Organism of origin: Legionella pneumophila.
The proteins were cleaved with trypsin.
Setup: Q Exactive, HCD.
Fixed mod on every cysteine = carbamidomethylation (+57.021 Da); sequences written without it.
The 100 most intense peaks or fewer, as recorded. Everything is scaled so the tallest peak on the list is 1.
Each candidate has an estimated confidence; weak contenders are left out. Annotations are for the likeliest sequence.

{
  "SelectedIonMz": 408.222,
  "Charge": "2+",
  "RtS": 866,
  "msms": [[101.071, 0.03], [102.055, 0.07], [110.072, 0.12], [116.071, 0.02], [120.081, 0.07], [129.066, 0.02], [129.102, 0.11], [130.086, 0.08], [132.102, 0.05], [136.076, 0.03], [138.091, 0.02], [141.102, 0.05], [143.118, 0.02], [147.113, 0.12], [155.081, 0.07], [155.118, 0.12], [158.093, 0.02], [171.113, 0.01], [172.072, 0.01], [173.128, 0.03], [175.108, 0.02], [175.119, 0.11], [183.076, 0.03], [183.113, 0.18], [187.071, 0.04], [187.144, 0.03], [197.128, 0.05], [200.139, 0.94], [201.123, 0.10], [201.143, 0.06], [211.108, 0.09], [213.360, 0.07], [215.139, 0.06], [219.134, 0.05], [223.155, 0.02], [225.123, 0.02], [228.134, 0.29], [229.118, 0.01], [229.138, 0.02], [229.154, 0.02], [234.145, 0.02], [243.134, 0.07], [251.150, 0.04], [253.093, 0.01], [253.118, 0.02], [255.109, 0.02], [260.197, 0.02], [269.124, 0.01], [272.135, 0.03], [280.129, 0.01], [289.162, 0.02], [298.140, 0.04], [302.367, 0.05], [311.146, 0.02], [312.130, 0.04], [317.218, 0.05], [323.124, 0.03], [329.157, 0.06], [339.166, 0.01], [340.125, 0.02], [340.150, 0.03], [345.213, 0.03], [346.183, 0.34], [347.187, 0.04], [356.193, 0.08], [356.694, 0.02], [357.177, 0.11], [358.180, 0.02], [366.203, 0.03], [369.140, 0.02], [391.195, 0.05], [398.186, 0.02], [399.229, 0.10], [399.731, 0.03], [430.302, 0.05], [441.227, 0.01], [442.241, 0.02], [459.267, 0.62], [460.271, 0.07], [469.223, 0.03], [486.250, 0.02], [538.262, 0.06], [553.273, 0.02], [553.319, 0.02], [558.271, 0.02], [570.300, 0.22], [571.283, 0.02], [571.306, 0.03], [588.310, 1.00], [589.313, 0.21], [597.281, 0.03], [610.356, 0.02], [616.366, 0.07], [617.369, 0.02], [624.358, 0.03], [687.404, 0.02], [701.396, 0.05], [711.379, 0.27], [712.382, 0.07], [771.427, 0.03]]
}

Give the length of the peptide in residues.
Residue count: 7.

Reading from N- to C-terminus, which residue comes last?
R = arginine.

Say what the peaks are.
y1 +R: 175.119
y2 +N: 289.162
y3 +G: 346.183
y4 +I: 459.267
y5 +E: 588.310
y6 +L: 701.396
b2 +NL: 228.134
b3 +E: 357.177
y1-17: 158.093
y2-17: 272.135
y3-17: 329.157
y4-17: 442.241
y5-18: 570.300
y5-17: 571.283
b2-17: 211.108
b3-18: 339.166
b3-17: 340.150
a2: 200.139
int. IG-28: 143.118
int. IG: 171.113
int. GN: 172.072
int. LE-28: 215.139
int. LE-18: 225.123
int. LE: 243.134
immonium E: 102.055
a2 isotope: 201.143
b2 isotope: 229.138
y3 isotope: 347.187
b3 isotope: 358.180
y4 isotope: 460.271
y5-18 isotope: 571.306
y5 isotope: 589.313

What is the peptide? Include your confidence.
NLEIGNR, very strong

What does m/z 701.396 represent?
That peak, m/z 701.396, is y6: the last 6 residues (LEIGNR), charge 1+.

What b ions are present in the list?
b2 and b3.

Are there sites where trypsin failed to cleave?
No, none.

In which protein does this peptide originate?
Acyl-coenzyme A dehydrogenase (C3928_02155, A0A2S6F714), residues 322 to 328 (other genes whose proteins hold it: 5).